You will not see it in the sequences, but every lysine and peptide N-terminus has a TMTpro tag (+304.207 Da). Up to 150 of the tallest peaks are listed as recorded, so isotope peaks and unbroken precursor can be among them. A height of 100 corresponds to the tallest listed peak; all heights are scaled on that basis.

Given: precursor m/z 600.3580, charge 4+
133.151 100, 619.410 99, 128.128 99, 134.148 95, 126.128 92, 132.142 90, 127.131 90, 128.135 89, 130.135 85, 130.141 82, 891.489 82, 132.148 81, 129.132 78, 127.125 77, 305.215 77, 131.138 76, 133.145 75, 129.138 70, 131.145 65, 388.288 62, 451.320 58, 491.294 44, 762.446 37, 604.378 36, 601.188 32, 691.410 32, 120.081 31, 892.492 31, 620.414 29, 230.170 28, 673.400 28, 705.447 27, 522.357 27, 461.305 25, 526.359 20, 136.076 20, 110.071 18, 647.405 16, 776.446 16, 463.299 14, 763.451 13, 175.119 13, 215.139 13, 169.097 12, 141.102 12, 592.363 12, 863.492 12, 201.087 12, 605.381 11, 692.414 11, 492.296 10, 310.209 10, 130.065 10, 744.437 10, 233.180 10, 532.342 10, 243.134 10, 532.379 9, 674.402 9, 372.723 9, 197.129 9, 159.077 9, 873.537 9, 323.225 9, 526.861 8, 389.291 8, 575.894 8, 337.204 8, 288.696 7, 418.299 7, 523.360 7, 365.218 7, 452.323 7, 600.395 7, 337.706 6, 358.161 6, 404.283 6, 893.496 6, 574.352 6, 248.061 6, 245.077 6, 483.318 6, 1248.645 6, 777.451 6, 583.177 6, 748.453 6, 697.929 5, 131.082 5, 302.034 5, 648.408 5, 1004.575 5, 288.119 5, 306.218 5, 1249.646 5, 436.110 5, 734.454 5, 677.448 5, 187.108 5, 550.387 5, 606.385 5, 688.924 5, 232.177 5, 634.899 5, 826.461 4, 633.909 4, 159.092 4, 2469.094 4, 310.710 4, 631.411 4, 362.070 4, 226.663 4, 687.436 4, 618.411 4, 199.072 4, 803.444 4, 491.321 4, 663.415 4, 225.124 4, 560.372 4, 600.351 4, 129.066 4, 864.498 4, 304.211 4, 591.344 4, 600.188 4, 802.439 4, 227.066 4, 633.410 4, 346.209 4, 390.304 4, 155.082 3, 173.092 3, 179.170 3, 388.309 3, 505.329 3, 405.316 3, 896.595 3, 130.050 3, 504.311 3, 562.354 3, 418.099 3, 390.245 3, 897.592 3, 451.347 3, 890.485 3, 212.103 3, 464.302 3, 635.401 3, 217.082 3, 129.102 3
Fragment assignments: tag reporter at 126.128, tag reporter at 127.125, tag reporter at 127.131, tag reporter at 128.128, tag reporter at 128.135, tag reporter at 129.132, tag reporter at 129.138, tag reporter at 130.135, tag reporter at 130.141, internal-SA-CO at 131.082, tag reporter at 131.138, tag reporter at 131.145, tag reporter at 132.142, tag reporter at 132.148, tag reporter at 133.145, tag reporter at 133.151, tag reporter at 134.148, internal-PA-CO at 141.102, internal-SA at 159.077, W immonium at 159.092, internal-PA at 169.097, internal-AE-CO at 173.092, internal-AE at 201.087, internal-EI-CO at 215.139, internal-ED-CO at 217.082, internal-EI-H2O at 225.124, internal-ED-H2O at 227.066, internal-EI at 243.134, internal-ED at 245.077, internal-SAE at 288.119, tag ion at 305.215, tag ion isotope at 306.218, y3++ at 310.209, y3++ isotope at 310.710, internal-IED at 358.161, y1 at 451.320, y1 isotope at 452.323, a1 at 463.299, a1 isotope at 464.302, b1 at 491.294, b1 isotope at 492.296, y2-NH3 at 505.329, y2 at 522.357, y2 isotope at 523.360, y4++ at 526.359, y4++ isotope at 526.861, internal-VK at 532.379, y5++ at 575.894, b2 at 604.378, b2 isotope at 605.381, b2 2nd isotope at 606.385, y3 at 619.410, y3 isotope at 620.414, y6++ at 633.410, y6++ isotope at 633.909, internal-DVK at 647.405, internal-DVK isotope at 648.408, a3 at 663.415, b3-H2O at 673.400, b3-H2O isotope at 674.402, y7-H2O++ at 688.924, b3 at 691.410, b3 isotope at 692.414, y7++ at 697.929, a4 at 734.454, b4-H2O at 744.437, b4 at 762.446, b4 isotope at 763.451, internal-EDVK at 776.446, internal-EDVK isotope at 777.451, a5 at 863.492, a5 isotope at 864.498, b5 at 891.489, b5 isotope at 892.492, b5 2nd isotope at 893.496, b6 at 1004.575, b8 at 1248.645, b8 isotope at 1249.646
Best hit: WLSAEIEDVKPAK (firm)
PTMs: only the fixed ones; Molecular formula: C92[13C]21H183N19[15N]6O30; Calculated mass: 2397.4089 Da; Precursor error: -2.5 ppm; Explained intensity: 80%; Cleavages seen: 12 of 12; Protein: NADH dehydrogenase [ubiquinone] 1 alpha subcomplex subunit 9, mitochondrial (NDUFA9, Q16795); Organism: Homo sapiens; Measured neutral mass: 2397.403 Da; Order not shown by the fragments: none

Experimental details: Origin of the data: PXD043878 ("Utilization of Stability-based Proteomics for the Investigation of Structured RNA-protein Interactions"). The sample was sourced from Homo sapiens. Experimental condition: strain: LNCaP; material: nuclear lysate. The protein sample was treated with trypsin for digestion. Acquisition: HCD on Orbitrap Exploris 480.